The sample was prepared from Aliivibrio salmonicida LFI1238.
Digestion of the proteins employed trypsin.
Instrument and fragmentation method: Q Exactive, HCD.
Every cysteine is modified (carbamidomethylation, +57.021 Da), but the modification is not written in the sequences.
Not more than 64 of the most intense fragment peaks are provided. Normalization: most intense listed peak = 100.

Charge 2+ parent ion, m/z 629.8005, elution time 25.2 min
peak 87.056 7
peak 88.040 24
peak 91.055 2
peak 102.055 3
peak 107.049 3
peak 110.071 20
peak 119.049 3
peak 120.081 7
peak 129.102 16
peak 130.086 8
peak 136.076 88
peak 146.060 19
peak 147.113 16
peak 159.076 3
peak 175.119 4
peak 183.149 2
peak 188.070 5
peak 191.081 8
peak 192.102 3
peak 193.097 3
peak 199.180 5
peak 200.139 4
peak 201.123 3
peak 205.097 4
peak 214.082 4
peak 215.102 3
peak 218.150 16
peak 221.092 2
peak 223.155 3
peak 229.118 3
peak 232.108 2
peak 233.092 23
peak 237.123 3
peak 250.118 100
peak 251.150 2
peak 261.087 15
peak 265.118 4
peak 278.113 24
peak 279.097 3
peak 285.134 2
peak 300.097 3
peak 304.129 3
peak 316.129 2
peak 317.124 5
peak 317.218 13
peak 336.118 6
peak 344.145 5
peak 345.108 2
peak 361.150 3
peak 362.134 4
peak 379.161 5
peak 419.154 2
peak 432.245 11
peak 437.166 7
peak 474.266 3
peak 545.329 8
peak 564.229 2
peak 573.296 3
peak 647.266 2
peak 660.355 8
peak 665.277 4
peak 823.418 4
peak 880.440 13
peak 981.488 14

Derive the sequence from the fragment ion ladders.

The uncharged mass of the precursor at m/z 629.8005 (2+) is 1257.586 Da.

From a start of water plus a proton (19.018), the y ions read from the C-terminal end:
y1 147.113: +128.095 = K
y2 218.150: +71.037 = A
y3 317.218: +99.068 = V
y4 432.245: +115.027 = D
y5 545.329: +113.084 = L/I
y6 660.355: +115.026 = D
y7 823.418: +163.063 = Y
y8 880.440: +57.022 = G
y9 981.488: +101.048 = T
From the last y ion up to MH+: 277.11 = possibly N + Y

Reading from the N-terminal end, the b series starts at a proton (1.007):
b2 278.113: +277.106 = possibly N + Y
b3 379.161: +101.048 = T

Result: [277.106]TGYDLDVAK, incomplete where a mass is shown. Leu and Ile weigh the same, so both are written L.

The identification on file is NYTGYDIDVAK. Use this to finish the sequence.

277.106: NY, 277.106 by calculation
Calculated mass 1257.588 Da; observed 1257.586 Da.

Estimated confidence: firm
Ion assignments:
ion	m/z
a2	250.118
imm(Y)	136.076
imm(D)	88.040
b2	278.113
y1-H2O	129.102
y1	147.113
y2	218.150
b2-NH3	261.087
y9	981.488
y3	317.218
y8	880.440
y4	432.245
y6	660.355
y5	545.329
y1-NH3	130.086
a1	87.056
internal-TGYD	437.166
internal-GYD	336.118
b3	379.161
internal-DID	344.145
y7	823.418
internal-YT	265.118
b3-NH3	362.134
y2-H2O	200.139
internal-TG	159.076
internal-YT-CO	237.123
y2-NH3	201.123
b3-H2O	361.150
internal-YD	279.097
internal-GY-CO	193.097
internal-DI	229.118
internal-DV	215.102
internal-GY	221.092
b4-NH3	419.154